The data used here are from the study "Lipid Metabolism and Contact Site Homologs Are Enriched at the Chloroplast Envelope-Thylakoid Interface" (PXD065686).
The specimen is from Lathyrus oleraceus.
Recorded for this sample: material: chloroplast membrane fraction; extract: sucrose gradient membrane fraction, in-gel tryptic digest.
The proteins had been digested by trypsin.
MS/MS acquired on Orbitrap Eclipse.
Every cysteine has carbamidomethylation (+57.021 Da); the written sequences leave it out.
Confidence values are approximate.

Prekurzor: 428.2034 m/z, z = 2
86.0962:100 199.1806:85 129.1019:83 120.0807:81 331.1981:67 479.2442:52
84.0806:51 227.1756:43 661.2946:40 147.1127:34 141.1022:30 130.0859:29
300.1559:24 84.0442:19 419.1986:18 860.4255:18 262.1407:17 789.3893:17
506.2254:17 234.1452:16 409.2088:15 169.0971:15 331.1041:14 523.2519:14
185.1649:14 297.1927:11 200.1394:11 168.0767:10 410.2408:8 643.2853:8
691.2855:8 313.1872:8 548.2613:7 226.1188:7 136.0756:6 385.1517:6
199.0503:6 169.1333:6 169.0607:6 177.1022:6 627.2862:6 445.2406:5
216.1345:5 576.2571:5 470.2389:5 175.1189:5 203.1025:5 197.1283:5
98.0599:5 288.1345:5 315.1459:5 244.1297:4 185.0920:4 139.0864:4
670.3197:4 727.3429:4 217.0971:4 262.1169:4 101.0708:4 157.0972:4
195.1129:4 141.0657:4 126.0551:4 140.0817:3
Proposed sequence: QGFNFDK (secure)
Formula: C39H54N10O12; Calculated mass: 854.3923 Da; Error: -0.0 ppm; Explained intensity: 38%; Backbone bonds with an ion: 6 of 6; Organism: Pisum sativum; Order not fixed by the main ion series: none
Identified fragments: 84.0442 imm. Q-NH3, 84.0806 imm. K-NH3, 101.0708 a1, 120.0807 imm. F, 129.1019 y1-H2O, 130.0859 y1-NH3, 147.1127 y1, 168.0767 b2-H2O, 169.0607 b2-NH3, 244.1297 y2-H2O, 262.1407 y2, 315.1459 b3-H2O, 409.2088 y3, 419.1986 precursor-H2O(2+), 506.2254 y4-NH3, 523.2519 y4, 576.2571 b5-H2O, 670.3197 y5, 691.2855 b6-H2O, 727.3429 y6